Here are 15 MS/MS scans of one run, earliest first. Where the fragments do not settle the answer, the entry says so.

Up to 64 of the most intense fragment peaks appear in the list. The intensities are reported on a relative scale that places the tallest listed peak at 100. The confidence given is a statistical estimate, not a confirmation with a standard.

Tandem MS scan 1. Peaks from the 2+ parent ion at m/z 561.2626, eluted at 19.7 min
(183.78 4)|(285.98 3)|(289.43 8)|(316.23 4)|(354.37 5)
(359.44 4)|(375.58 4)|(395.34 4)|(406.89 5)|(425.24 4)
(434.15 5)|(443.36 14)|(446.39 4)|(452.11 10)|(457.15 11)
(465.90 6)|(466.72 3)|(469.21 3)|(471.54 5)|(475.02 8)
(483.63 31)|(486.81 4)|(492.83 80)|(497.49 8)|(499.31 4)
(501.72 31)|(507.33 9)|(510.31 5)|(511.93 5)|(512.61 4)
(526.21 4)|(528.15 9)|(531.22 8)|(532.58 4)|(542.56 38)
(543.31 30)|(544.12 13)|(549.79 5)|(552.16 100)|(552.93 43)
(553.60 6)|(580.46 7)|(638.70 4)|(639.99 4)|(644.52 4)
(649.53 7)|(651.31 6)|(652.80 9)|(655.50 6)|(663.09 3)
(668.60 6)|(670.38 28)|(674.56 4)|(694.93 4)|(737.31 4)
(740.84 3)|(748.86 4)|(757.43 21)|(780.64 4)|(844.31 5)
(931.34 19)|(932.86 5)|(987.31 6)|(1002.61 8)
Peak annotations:
443.36,a4
452.11,y5
501.72,b11^2
542.56,b5
552.16,parent-18^2
580.46,y7
651.31,y8
670.38,b7
757.43,b8
844.31,b9
931.34,b10
1002.61,b11
Ranking:
- NRAEAGASSSAT (99%)

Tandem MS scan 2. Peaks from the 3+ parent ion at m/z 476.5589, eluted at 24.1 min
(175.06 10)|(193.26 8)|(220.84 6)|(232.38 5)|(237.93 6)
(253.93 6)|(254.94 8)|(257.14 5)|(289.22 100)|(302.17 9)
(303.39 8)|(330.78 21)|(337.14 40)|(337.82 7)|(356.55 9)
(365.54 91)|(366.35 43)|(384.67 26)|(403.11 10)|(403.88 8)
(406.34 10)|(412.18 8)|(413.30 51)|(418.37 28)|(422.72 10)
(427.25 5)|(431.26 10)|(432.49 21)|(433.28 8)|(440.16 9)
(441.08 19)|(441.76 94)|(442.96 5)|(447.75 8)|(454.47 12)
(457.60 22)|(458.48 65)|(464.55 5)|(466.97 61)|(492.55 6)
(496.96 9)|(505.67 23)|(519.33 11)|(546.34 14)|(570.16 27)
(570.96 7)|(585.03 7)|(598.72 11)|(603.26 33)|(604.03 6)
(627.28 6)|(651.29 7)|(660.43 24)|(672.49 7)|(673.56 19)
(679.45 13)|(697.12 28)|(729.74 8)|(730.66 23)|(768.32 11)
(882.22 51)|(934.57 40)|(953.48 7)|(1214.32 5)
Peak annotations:
175.06,y1
232.38,y2
289.22,y3
302.17,y7^2
330.78,y8^2
384.67,b11^2
413.30,b12^2
418.37,y4
427.25,b6
441.76,b13^2
496.96,b15-18^2
505.67,b15^2
546.34,y6
570.16,b16^2
598.72,b17^2
603.26,y7
627.28,b18^2
660.43,y8
679.45,b10-18
768.32,b11
882.22,b13
953.48,b14
Ranking:
- GPGSGAGAAAAGGAGEGGR (99%)

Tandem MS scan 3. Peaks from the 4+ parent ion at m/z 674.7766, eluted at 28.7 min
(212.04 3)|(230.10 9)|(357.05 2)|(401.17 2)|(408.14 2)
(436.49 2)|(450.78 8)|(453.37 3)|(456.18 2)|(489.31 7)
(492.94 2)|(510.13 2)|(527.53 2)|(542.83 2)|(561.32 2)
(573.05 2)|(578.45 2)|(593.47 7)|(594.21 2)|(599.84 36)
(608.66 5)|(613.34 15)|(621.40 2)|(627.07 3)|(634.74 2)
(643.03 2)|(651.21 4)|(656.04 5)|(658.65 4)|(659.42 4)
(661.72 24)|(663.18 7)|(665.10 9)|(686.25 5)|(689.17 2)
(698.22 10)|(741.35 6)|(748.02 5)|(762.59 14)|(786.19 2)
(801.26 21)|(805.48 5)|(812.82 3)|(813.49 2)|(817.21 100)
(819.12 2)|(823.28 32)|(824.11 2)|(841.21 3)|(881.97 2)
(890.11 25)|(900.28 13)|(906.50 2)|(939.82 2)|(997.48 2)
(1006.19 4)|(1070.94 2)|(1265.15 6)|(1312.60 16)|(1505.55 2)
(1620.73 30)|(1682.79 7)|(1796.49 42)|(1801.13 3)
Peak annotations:
212.04,b2-18
230.10,b2
450.78,b8^2
456.18,b4
542.83,y14^3
599.84,y16^3
651.21,b12^2
665.10,y18-18^3
686.25,b6
698.22,y12^2
762.59,y13^2
801.26,b7
817.21,y22-18^3
823.28,y22^3
890.11,y16-18^2
900.28,b8
1006.19,y18^2
1682.79,y15
1796.49,y16
Ranking:
- NDPETEDVNGTEENEN[+0.9840]GDTDVHHK (45%)
- NDPETEDVN[+0.9840]GTEENENGDTDVHHK (20%)
- NDPETEDVNGTEEN[+0.9840]ENGDTDVHHK (10%)

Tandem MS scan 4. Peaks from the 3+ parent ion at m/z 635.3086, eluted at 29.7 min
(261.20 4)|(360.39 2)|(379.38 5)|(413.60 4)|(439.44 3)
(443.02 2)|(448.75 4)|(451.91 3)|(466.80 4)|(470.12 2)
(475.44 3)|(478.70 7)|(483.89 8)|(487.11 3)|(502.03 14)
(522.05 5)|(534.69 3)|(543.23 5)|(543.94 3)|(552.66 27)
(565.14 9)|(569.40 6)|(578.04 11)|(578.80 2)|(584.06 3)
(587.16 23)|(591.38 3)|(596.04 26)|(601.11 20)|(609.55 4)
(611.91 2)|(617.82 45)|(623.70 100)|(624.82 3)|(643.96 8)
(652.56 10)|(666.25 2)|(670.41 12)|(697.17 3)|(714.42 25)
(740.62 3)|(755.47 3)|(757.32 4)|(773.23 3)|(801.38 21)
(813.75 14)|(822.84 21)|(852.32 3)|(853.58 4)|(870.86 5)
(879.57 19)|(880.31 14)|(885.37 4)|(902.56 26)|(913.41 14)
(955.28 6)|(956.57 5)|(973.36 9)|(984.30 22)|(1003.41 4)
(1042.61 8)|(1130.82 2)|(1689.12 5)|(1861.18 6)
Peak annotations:
261.20,y2
360.39,y3
379.38,b8^2
451.91,y9^2
502.03,b11^2
543.23,b12-18^2
552.66,b12^2
565.14,y12-18^2
587.16,b13-18^2 or b13-17^2
596.04,b13^2
601.11,y6
617.82,y13^2
652.56,b14^2
670.41,b7
714.42,y7
757.32,b8
801.38,y8
813.75,b18-18^2 or b18-17^2
822.84,b18^2
879.57,b19^2
885.37,y9-17
902.56,y9
913.41,b10-18
956.57,y10-17
973.36,y10
1042.61,y11-18
Ranking:
- NRAEAGASSSATSIN[-17.0265]GSVNK (55%)
- NRAEAGASSSATSINGSVN[-17.0265]K (10%)

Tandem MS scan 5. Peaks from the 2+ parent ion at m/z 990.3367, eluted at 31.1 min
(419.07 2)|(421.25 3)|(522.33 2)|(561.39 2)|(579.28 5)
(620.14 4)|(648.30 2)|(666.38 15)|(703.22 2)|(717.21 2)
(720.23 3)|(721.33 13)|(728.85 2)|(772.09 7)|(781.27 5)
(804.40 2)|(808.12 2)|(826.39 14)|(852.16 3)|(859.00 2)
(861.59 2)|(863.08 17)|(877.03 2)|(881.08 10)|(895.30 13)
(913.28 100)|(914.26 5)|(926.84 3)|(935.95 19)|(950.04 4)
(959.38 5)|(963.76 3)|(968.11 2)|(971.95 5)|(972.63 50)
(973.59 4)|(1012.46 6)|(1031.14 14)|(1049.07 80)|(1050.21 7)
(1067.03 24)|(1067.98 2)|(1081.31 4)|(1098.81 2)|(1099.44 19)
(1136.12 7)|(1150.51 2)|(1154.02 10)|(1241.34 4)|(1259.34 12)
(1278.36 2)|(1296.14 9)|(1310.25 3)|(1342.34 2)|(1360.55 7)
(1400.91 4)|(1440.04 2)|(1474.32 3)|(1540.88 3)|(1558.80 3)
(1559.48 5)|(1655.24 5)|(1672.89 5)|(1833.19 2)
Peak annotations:
419.07,b3
421.25,y3
522.33,y4
579.28,y5
620.14,b5
648.30,y6-18
666.38,y6
703.22,b6-18
721.33,b6
781.27,y14^2
826.39,y7
861.59,y15^2
863.08,b7-18
881.08,b7
895.30,y8-18
913.28,y8
914.26,y8+i
968.11,b8
1012.46,y9
1049.07,b9-18
1067.03,b9
1067.98,b9+i
1081.31,y10-18
1099.44,y10
1241.34,y11-18
1259.34,y11
1296.14,b11-18
1360.55,y12
1559.48,b14
Ranking:
- C[+39.9949]DC[+57.0215]SNTC[+57.0215]SVSC[+57.0215]SGTNC[+57.0215]K (75%)

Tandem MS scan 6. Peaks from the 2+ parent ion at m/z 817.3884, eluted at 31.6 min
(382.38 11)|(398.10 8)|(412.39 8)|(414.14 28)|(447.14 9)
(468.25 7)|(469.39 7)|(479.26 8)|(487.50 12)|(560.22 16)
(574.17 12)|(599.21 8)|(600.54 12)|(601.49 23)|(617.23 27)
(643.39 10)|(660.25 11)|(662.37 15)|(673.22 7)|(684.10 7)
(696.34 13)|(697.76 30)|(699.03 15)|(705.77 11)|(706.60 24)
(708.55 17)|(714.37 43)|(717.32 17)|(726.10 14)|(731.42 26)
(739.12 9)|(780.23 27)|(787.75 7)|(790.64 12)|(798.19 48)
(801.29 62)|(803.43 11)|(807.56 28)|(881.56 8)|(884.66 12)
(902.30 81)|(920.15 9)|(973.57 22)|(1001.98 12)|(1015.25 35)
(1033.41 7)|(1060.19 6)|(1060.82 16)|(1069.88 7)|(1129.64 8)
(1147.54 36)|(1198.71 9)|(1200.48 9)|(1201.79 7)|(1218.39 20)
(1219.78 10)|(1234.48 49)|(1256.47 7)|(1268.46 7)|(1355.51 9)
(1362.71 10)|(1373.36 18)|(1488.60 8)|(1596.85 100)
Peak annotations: -
Ranking: unknown

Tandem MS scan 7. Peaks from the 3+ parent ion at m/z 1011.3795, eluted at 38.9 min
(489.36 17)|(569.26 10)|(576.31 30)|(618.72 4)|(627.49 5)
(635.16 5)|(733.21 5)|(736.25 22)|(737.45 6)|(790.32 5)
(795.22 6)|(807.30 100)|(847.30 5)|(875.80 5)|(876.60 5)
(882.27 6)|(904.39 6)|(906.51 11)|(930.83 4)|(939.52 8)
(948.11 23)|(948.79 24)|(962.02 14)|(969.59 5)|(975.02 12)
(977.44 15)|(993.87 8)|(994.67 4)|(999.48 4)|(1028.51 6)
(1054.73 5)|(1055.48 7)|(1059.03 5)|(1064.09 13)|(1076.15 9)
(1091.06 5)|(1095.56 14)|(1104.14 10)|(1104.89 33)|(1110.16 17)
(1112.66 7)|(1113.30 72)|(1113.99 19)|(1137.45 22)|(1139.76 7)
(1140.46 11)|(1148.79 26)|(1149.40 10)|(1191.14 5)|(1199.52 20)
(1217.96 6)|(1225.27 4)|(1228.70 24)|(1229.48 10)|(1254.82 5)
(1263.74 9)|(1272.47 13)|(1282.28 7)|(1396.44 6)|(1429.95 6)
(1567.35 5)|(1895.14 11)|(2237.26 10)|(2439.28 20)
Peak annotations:
489.36,y4 or y9^2
569.26,y10^2
576.31,y5
618.72,y11^2
635.16,b5
733.21,y13^2
736.25,y6
795.22,b6
807.30,y7
847.30,y16^2
875.80,y17^2
882.27,b7
904.39,y18^2
906.51,y8
939.52,b19-18^2
948.79,b19^2
962.02,y19^2
977.44,y9
1028.51,b20^2
1064.09,b21^2
1076.15,y22^2
1104.89,b22-18^2
1113.30,b22^2
1137.45,y10
1148.79,b23^2
1199.52,y24^2
1225.27,b11
1228.70,b24^2
1263.74,b25-18^2
1272.47,b25^2
1282.28,b12
1396.44,b14
Ranking:
- QC[+57.0215]SC[+57.0215]VC[+57.0215]SGGNN[+0.9840]GGGGNN[+0.9840]NVC[+57.0215]AVAC[+57.0215]SPGC[+57.0215]R (40%)
- QC[+57.0215]SC[+57.0215]VC[+57.0215]SGGNN[+0.9840]GGGGNNN[+0.9840]VC[+57.0215]AVAC[+57.0215]SPGC[+57.0215]R (40%)
- QC[+57.0215]SC[+57.0215]VC[+57.0215]SGGNN[+0.9840]GGGGN[+0.9840]NNVC[+57.0215]AVAC[+57.0215]SPGC[+57.0215]R (10%)

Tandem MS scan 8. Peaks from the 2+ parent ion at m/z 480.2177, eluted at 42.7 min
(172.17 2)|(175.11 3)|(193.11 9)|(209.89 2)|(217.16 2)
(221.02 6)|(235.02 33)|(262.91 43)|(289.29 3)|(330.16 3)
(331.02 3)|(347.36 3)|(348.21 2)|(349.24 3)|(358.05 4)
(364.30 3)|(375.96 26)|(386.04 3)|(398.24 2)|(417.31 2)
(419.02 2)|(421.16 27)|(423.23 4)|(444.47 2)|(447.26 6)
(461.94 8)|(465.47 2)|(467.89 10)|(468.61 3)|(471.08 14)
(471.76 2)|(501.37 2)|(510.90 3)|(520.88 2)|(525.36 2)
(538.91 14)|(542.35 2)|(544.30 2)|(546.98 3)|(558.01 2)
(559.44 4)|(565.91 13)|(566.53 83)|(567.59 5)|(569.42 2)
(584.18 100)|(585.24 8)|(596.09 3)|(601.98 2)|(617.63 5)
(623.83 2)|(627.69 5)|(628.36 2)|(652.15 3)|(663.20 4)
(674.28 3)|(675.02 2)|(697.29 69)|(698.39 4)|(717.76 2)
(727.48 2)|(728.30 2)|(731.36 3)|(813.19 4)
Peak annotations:
235.02,a2
262.91,b2
358.05,b3-18
375.96,b3
421.16,y4
471.08,parent-18^2
538.91,b4
584.18,y5
585.24,y5+i
596.09,b5
697.29,y6
698.39,y6+i
813.19,b7
Ranking:
- N[+0.9840]FIYGGC[+57.0215]K (95%)

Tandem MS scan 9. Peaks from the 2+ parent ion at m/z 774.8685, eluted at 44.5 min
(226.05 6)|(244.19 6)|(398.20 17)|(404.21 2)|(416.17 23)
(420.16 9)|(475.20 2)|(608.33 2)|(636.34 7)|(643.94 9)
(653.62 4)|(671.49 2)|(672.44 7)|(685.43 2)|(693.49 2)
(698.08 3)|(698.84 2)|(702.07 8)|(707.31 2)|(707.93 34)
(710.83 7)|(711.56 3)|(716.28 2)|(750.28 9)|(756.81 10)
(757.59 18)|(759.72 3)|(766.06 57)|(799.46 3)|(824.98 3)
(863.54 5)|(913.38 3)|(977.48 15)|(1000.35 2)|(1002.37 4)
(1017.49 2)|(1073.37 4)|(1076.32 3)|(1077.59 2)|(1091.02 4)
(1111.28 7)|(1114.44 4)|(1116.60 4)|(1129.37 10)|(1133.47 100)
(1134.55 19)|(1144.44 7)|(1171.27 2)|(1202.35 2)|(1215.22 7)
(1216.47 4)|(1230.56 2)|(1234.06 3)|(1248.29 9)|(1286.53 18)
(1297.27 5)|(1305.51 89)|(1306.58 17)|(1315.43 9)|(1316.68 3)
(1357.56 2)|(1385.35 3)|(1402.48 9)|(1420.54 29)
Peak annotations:
226.05,b2-18
244.19,b2
398.20,b4-18
416.17,b4
420.16,y3
636.34,y5
710.83,y13^2
750.28,y6
766.06,parent-18^2
799.46,b8
863.54,y7
913.38,b9
977.48,y8
1000.35,b10
1076.32,y9
1111.28,b11-18
1129.37,b11
1133.47,y10
1134.55,y10+i
1230.56,y11-18
1248.29,y11
1305.51,y12
1306.58,y12+i
1315.43,b12
1402.48,b13
1420.54,y13
Ranking:
- KN[+0.9840]GN[+0.9840]GVNLNSEWSK (95%)

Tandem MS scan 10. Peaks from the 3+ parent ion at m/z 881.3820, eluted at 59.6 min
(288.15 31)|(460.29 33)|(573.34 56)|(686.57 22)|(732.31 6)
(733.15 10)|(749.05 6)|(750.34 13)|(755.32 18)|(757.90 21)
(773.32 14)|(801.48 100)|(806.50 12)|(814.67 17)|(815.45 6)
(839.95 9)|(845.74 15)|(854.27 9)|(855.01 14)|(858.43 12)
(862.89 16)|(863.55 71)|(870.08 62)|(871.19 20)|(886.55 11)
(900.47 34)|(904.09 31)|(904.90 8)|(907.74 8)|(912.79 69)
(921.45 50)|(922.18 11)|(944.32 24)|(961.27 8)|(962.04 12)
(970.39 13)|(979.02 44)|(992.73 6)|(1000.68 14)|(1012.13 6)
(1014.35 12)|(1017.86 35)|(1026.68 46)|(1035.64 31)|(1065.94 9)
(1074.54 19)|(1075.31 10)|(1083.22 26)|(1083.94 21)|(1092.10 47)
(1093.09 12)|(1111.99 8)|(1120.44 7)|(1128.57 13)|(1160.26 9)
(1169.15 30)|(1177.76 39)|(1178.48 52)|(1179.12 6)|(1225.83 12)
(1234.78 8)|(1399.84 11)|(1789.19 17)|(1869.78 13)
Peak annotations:
288.15,y2
460.29,y4
573.34,y5
686.57,y6
749.05,b14-18^2
755.32,b7-18
757.90,b14^2
773.32,b7
801.48,y7
814.67,b15^2
858.43,y15^2
862.89,b16-18^2
900.47,y8
921.45,b17^2
979.02,b18^2
992.73,y18^2
1026.68,b19-18^2
1035.64,b19^2
1083.22,b20-18^2
1092.10,b20^2
1120.44,b21^2
1128.57,y10
1169.15,b22-18^2
1177.76,b22^2
1234.78,b23^2
1869.78,y17
Ranking:
- GRDNQSDN[-17.0265]GQDDNDNNVDILGDLR (40%)
- GRDNQSDNGQDDN[-17.0265]DNNVDILGDLR (15%)
- GRDNQSDNGQ[-17.0265]DDNDNNVDILGDLR (10%)

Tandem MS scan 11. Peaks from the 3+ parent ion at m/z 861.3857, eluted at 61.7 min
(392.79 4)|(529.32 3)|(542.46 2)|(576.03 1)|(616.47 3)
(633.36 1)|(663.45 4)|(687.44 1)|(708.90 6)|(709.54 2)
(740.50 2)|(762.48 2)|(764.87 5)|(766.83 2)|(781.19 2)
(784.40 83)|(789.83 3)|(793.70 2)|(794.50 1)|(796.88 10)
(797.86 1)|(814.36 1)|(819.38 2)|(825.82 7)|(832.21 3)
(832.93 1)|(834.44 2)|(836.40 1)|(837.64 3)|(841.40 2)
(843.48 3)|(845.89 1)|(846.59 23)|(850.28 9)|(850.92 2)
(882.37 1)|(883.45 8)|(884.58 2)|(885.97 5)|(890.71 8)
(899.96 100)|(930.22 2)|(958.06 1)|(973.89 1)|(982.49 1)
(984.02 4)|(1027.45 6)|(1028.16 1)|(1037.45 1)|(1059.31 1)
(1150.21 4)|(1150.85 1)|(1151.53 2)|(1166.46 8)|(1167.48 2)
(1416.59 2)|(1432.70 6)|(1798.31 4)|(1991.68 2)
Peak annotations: -
Ranking: no peptide assigned

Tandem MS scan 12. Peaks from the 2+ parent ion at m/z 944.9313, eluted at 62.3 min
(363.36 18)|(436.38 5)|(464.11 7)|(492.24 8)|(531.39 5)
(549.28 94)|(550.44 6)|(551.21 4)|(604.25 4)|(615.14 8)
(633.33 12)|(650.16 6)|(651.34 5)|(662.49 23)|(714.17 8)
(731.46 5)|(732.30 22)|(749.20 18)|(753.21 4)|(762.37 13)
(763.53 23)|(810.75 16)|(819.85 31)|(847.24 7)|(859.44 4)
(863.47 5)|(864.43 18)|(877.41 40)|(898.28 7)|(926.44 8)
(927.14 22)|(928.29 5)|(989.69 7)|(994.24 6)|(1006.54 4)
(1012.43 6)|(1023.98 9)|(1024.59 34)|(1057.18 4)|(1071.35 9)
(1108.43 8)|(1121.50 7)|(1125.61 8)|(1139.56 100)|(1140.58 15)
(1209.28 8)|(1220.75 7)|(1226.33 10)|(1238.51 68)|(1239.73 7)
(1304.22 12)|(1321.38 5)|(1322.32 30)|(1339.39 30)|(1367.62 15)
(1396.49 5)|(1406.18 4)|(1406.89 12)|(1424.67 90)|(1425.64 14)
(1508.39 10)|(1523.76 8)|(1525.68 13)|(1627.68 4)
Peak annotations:
363.36,y3
436.38,a4
464.11,b4
492.24,y4
531.39,y5-18
549.28,y5
550.44,y5+i
633.33,b6-17
650.16,b6
662.49,y6
731.46,b7-18
732.30,b7-17
749.20,b7
762.37,y14^2
763.53,y7
819.85,y15^2
847.24,b8-17
859.44,y8-18
864.43,b8
877.41,y8
1006.54,y9-18
1024.59,y9
1108.43,b10-17
1121.50,y10-18
1125.61,b10
1139.56,y10
1140.58,y10+i
1220.75,y11-18
1226.33,b11
1238.51,y11
1339.39,b12
1367.62,y12
1396.49,b13
1424.67,y13
1425.64,y13+i
1523.76,y14
1525.68,b14
Ranking:
- YSNVGEVDFNTIGETSR via the M+1 peak (65%)
- YSN[+0.9840]VGEVDFNTIGETSR (25%)

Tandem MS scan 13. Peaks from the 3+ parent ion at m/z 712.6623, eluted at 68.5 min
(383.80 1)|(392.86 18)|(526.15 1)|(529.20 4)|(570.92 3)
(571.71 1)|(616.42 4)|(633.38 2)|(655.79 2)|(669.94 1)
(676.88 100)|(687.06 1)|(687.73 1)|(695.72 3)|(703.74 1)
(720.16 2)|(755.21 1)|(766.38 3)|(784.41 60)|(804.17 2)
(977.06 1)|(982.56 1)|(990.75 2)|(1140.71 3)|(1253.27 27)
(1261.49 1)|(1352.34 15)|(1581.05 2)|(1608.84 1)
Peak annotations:
392.86,y7^2
529.20,y4
570.92,b9^2
616.42,y5
676.88,b11^2
720.16,b6
766.38,y7-18
784.41,y7
804.17,b14^2
1253.27,b10
1352.34,b11
Ranking:
- PAYC[+57.0215]DIPC[+57.0215]YLVPASPC[+57.0215]PR (90%)

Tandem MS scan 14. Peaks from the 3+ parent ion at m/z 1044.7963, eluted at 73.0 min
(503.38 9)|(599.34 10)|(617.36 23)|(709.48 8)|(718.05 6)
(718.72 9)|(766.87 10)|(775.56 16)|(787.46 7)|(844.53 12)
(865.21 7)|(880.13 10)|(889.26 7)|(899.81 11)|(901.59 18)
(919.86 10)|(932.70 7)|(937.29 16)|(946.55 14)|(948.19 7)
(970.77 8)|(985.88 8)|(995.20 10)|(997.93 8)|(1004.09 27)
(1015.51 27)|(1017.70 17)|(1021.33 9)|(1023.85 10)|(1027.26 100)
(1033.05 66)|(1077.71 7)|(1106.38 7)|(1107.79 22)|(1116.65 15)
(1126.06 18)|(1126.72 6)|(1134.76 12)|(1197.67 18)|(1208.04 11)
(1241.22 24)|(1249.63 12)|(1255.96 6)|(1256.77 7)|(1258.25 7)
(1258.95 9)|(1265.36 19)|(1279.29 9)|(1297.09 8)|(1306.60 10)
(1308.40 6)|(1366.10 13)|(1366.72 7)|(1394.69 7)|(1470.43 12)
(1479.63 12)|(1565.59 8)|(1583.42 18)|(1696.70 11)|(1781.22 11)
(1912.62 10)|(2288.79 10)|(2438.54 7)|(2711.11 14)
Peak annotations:
503.38,y5
599.34,y6-18
617.36,y6
766.87,y16-17^2 or y16-18^2
775.56,y16^2
787.46,y8
844.53,y9
865.21,b9
880.13,y19-18^2
889.26,y19^2
899.81,b19^2
901.59,y10
937.29,y20-18^2
946.55,y20^2
948.19,b20-18^2
985.88,b21^2
995.20,y21-18^2 or y21-17^2
1004.09,y21^2
1015.51,y11
1077.71,y22^2
1106.38,y23^2
1116.65,b23^2
1134.76,y24^2
1208.04,y25^2
1241.22,b13
1249.63,b27-18^2
1255.96,y26-18^2
1258.95,b27^2
1265.36,y26^2
1306.60,b28-18^2
1366.10,b29^2
1394.69,b30^2
1470.43,b16
1479.63,b32^2
1565.59,b17-18
1583.42,b17
2288.79,b24
Ranking:
- GFN[+0.9840]GGGLNM[+15.9949]GGFDN[+0.9840]GGLNTDGFNGGGLNTGGLR (70%)
- GFNGGGLN[+0.9840]M[+15.9949]GGFDN[+0.9840]GGLNTDGFNGGGLNTGGLR (15%)

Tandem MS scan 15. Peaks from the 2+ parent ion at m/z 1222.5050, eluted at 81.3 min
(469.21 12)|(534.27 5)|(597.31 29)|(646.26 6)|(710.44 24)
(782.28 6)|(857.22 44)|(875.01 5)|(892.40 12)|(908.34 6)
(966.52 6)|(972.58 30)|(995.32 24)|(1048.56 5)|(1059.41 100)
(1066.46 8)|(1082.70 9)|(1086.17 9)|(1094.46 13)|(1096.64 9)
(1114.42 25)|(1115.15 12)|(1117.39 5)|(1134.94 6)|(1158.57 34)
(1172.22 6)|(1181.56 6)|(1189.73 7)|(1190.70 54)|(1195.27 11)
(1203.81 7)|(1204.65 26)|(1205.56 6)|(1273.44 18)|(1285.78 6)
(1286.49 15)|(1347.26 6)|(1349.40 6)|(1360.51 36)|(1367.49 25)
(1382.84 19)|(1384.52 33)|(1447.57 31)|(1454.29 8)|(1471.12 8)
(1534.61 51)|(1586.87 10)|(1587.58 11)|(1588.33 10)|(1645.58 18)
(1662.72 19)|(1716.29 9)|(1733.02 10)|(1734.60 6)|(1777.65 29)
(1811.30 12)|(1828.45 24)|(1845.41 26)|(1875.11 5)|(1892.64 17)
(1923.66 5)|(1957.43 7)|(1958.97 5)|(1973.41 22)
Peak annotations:
469.21,y3
534.27,b5-18
597.31,y4
710.44,y5
782.28,b7
857.22,y6
892.40,b8-18
972.58,y7
1059.41,y8
1066.46,b10-18
1086.17,y18^2
1114.42,y19^2
1158.57,y9
1172.22,y20^2
1273.44,y10
1286.49,b12
1360.51,y11
1367.49,b13-18
1447.57,y12
1454.29,b14-18
1534.61,y13
1587.58,b15
1645.58,y14-17
1662.72,y14
1734.60,b16
1777.65,y15
1892.64,y16
Ranking:
- TN[+0.9840]GFMDDQSSSDVSDFLQFM[+15.9949]R (95%)

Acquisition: Taxon: Nephila pilipes. Sample details: material: dragline silk. The protein sample was treated with trypsin for digestion. The spectra were recorded on LTQ Orbitrap. Expect fragment mass errors of up to 0.5 m/z.